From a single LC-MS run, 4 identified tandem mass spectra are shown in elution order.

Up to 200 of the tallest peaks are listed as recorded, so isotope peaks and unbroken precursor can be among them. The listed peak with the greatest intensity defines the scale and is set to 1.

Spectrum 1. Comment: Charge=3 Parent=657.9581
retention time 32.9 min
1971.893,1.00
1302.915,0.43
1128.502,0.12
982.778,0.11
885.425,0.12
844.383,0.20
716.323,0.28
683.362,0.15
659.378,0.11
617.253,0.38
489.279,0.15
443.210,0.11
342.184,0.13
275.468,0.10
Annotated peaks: 489.28 y4 | 683.36 y6 | 342.18 y6^2 | 885.43 y8 | 443.21 y8^2 | 1128.50 y10 | 617.25 b5 | 716.32 b6 | 844.38 b7 | 1971.89 precursor
Rank 1: REDSEVQNESDGHADRK (fairly confident)
Share of listed intensity explained: 78%; Bonds covered: 6 of 16; Protein: Protein IWS1 homolog (Iws1, Q3SWT4)

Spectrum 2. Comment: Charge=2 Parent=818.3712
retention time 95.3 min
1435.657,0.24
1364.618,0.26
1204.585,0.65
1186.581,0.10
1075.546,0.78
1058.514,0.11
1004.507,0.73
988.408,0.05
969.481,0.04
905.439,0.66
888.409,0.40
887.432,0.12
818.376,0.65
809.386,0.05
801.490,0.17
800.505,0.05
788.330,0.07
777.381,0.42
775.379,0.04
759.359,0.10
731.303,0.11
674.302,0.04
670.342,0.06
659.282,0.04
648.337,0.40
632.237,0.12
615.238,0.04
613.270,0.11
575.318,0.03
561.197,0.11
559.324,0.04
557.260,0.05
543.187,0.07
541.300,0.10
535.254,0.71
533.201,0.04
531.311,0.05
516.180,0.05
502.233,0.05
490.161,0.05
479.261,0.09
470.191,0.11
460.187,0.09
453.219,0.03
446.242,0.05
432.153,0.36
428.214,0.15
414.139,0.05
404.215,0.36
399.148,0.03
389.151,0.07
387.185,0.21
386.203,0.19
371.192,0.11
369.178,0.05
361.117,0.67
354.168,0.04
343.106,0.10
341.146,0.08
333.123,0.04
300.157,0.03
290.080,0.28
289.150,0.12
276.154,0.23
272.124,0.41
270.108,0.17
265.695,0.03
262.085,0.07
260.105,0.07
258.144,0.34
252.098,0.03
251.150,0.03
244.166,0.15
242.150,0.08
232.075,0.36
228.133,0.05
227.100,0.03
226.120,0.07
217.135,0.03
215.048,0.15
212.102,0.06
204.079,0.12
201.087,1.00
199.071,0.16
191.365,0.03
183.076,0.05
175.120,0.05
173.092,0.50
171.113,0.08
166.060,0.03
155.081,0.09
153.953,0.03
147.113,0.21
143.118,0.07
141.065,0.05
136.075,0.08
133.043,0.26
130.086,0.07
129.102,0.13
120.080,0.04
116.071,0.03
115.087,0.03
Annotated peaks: 147.11 y1 | 276.15 y2 | 404.22 y3 | 535.25 y4 | 648.34 y5 | 777.38 y6 | 905.44 y7 | 453.22 y7^2 | 1004.51 y8 | 1075.55 y9 | 1204.59 y10 | 1364.62 y11 | 1435.66 y12 | 201.09 b2 | 272.12 b3 | 432.15 b4 | 561.20 b5 | 632.24 b6 | 731.30 b7 | 988.41 b9 | 129.10 y1-H2O | 130.09 y1-NH3 | 258.14 y2-H2O | 386.20 y3-H2O | 387.19 y3-NH3 | 887.43 y7-H2O | 888.41 y7-NH3 | 1058.51 y9-NH3 | 1186.58 y10-H2O | 674.30 y11-NH3^2 | 183.08 b2-H2O | 543.19 b5-H2O | 173.09 a2 | 533.20 a5 | 818.38 precursor^2 | 143.12 internal AV-CO | 171.11 internal AV | 204.08 internal AC(cam)-CO | 228.13 internal VQ | 232.08 internal AC(cam) | 260.11 internal MQ | 262.09 internal C(cam)E-CO | 290.08 internal C(cam)E | 300.16 internal EAV | 343.11 internal EAC(cam)-H2O | 361.12 internal EAC(cam) | 371.19 internal QEI | 389.15 internal MQE | 428.21 internal EAVQ | 460.19 internal C(cam)EAV | 490.16 internal EAC(cam)E | 502.23 internal QEIM | 133.04 Imm-C(cam)
Rank 1: AEAC(cam)EAVQEIMQEK (confident)
Share of listed intensity explained: 81%; Bonds covered: 12 of 13; Protein: Trifunctional purine biosynthetic protein adenosine-3 (Gart, A6JLG8)

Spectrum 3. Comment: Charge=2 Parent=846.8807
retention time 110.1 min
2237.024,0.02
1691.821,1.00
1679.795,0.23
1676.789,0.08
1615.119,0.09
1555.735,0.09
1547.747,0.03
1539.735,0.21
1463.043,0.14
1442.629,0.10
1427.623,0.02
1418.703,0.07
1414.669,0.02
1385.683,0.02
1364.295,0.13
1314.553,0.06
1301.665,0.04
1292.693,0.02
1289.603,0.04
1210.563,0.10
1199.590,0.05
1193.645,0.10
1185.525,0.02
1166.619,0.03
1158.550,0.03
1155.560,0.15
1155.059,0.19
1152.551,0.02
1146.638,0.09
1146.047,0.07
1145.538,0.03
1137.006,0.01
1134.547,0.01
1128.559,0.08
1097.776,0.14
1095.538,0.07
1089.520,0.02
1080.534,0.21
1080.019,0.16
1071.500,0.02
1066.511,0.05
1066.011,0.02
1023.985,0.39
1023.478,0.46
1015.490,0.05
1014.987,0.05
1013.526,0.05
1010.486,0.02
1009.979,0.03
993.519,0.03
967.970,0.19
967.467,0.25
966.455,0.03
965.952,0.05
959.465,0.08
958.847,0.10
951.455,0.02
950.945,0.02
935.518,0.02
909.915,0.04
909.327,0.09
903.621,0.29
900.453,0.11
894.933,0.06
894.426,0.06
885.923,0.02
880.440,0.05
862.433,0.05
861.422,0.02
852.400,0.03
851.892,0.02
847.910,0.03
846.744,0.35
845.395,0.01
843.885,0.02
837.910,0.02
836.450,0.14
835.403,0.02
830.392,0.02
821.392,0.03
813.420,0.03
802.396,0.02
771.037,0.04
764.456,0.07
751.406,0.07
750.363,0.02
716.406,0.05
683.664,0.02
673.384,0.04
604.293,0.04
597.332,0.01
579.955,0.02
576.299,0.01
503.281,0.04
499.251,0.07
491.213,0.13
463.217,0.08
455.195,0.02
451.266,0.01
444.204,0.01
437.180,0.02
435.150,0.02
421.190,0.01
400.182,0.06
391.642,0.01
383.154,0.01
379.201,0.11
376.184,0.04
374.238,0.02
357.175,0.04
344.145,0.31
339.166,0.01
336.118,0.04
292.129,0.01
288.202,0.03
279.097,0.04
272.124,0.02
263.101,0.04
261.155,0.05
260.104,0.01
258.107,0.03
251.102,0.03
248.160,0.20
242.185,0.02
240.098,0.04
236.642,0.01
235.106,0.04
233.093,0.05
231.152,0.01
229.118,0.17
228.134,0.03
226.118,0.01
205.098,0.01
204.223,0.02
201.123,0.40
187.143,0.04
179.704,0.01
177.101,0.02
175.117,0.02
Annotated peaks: 261.16 y2 | 374.24 y3 | 503.28 y4 | 673.38 y6 | 836.45 y7 | 935.52 y8 | 1095.54 y9 | 1210.56 y10 | 1414.67 y12 | 279.10 b2 | 336.12 b3 | 251.10 a2
Rank 1: YDGFDC(cam)VYGLELNK (fairly confident)
Share of listed intensity explained: 6%; Bonds covered: 10 of 13
Likely also present: DIDFLKEEEHDRFLEEIMTK (3+, m/z 846.41): 229.12 b2 | 248.16 y2 | 344.15 b3 | 379.20 y3 | 491.21 b4 | 604.29 b5 | 750.36 y6 | 1166.62 y9 | 1418.70 y11 | 1547.75 y12 | 1676.79 y13

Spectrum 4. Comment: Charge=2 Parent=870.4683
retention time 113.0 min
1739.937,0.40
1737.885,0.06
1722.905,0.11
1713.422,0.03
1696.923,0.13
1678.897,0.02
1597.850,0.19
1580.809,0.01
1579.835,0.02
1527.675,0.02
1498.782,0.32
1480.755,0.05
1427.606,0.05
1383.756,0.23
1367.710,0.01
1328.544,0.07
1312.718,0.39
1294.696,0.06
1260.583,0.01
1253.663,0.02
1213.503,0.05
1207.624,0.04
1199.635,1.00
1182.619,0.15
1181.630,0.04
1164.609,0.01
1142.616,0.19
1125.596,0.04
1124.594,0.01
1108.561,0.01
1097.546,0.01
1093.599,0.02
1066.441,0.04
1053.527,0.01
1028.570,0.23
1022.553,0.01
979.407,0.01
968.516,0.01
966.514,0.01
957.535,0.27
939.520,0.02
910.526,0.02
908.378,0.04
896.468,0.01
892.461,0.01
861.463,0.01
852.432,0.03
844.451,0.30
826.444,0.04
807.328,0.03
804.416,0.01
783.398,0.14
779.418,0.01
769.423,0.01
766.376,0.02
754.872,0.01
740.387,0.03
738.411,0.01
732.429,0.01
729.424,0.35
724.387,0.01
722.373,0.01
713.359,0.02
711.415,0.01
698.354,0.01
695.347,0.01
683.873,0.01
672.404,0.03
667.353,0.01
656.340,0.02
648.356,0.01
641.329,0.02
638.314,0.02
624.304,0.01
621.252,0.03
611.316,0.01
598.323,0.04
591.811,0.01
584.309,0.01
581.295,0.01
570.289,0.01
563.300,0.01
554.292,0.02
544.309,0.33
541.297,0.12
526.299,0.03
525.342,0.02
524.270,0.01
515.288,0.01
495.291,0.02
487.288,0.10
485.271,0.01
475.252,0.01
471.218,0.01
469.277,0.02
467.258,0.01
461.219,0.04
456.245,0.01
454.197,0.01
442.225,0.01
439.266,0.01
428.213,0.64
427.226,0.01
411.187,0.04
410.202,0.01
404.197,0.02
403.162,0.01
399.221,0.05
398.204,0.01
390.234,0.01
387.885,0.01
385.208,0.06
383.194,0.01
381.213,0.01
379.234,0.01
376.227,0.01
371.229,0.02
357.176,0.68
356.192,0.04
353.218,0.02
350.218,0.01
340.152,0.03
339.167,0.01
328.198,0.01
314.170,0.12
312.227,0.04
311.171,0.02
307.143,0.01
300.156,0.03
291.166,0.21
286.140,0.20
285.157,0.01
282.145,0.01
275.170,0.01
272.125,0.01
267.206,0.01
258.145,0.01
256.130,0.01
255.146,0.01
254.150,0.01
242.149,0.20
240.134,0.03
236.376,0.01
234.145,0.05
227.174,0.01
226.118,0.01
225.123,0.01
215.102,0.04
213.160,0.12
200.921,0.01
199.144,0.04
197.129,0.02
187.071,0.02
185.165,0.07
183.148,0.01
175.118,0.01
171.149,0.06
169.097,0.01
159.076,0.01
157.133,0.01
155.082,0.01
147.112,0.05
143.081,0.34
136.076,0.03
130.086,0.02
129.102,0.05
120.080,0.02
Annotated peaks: 147.11 y1 | 275.17 y2 | 1142.62 y9 | 1312.72 y11 | 187.07 b2 | 300.16 b3 | 428.21 b4 | 598.32 b6 | 1125.60 b10 | 563.30 b10^2 | 1253.66 b11 | 129.10 y1-H2O | 130.09 y1-NH3 | 258.15 y2-NH3 | 711.42 y6-NH3 | 968.52 y8-H2O | 1124.59 y9-H2O | 1294.70 y11-H2O | 648.36 y11-NH3^2 | 282.15 b3-H2O | 410.20 b4-H2O | 411.19 b4-NH3 | 581.30 b6-NH3 | 1108.56 b10-NH3 | 554.29 b10-H2O^2 | 667.35 b12-NH3^2 | 724.39 b13-H2O^2 | 159.08 a2 | 861.46 precursor-H2O^2
Rank 1: DALQAVREELKPDQK (fairly confident)
Share of listed intensity explained: 17%; Bonds covered: 8 of 14; Protein: Signal recognition particle subunit SRP68 (Srp68, A0A8I6G2B2)
Likely also present: LVVVDFSATWC(cam)GPC(cam)K (2+, m/z 869.92): 213.16 b2 | 307.14 y2 | 312.23 b3 | 404.20 y3 | 461.22 y4 | 807.33 y6 | 908.38 y7 | 979.41 y8 | 1066.44 y9 | 1213.50 y10 | 1328.54 y11 | 1427.61 y12

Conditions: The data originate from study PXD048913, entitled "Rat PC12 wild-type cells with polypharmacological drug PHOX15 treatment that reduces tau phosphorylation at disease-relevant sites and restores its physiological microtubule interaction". Source species: Rattus norvegicus. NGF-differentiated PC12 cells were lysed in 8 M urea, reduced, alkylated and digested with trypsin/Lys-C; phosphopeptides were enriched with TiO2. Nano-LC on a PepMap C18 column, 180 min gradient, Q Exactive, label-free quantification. The enzyme used for digestion was trypsin. Acquired on Q Exactive.